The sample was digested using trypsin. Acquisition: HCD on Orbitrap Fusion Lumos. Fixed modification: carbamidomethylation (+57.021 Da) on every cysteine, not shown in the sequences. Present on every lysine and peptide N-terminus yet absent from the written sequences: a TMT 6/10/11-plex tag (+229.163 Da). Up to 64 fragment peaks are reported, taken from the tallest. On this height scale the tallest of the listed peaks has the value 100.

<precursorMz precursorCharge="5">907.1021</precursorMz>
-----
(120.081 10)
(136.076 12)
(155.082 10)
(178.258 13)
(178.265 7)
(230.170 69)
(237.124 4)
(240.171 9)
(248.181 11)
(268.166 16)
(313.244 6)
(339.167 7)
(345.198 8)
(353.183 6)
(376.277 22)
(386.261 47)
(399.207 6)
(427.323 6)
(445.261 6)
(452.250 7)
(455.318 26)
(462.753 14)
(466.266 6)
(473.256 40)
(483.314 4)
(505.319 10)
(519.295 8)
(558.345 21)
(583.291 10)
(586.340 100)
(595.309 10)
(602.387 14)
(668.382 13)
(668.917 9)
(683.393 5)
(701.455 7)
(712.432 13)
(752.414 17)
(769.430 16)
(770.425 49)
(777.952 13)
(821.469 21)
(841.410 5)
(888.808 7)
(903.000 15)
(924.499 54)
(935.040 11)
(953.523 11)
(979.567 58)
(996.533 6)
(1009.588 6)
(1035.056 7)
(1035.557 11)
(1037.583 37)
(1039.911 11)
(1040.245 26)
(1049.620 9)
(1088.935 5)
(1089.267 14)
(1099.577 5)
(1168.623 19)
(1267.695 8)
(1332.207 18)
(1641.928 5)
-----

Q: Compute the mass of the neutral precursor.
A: 4530.474 Da, from (m/z − 1.00728) × 5.

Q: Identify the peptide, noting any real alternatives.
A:
1) DQIPSPGLMVFPKPPSALEYTYSMSKPLTYEK, 99%

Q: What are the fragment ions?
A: 586.340 -> b3, 230.170 -> cleaved tag, 979.567 -> y6, 924.499 -> b7, 770.425 -> b5, 473.256 -> b2, 1037.583 -> b8, 455.318 -> internal PK, 1040.245 -> y21³⁺ iso1, 376.277 -> y1, 558.345 -> a3, 821.469 -> y10²⁺, 1168.623 -> b9, 1332.207 -> y19²⁺, 752.414 -> b5-H2O, 268.166 -> internal PGL, 769.430 -> y4, 903.000 -> y11²⁺, 602.387 -> internal FPK, 1089.267 -> y22³⁺ iso1, 777.952 -> y9²⁺, 668.382 -> y3, 712.432 -> y8²⁺, 136.076 -> immonium Y, 1039.911 -> y21³⁺, 953.523 -> y12²⁺, 935.040 -> b13²⁺, 1035.557 -> y13²⁺ iso1, 505.319 -> y2, 595.309 -> internal PPSALE, 583.291 -> internal PSPGLM, 155.082 -> internal PG, 120.081 -> immonium F, 668.917 -> y7²⁺, 345.198 -> b1, 1267.695 -> b10, 1035.056 -> y13²⁺, 339.167 -> internal PSPG, 452.250 -> internal PSPGL, 701.455 -> internal VFPK, 399.207 -> internal PGLM, 466.266 -> internal PPSAL, 1009.588 -> a8, 445.261 -> a2, 427.323 -> internal PK-CO, 353.183 -> internal PPSA, 1088.935 -> y22³⁺, 683.393 -> b4, 1099.577 -> y14²⁺, 1641.928 -> y10

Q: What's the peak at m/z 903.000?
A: The ion y11²⁺ accounts for m/z 903.000: the last 11 residues (YSMSKPLTYEK), charge 2+.

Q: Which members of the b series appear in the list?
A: b1, b2, b3, b4, b5, b7, b8, b9, b10 and b13.

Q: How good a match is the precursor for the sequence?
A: A theoretical m/z of 907.0994 puts the error at +3.0 ppm.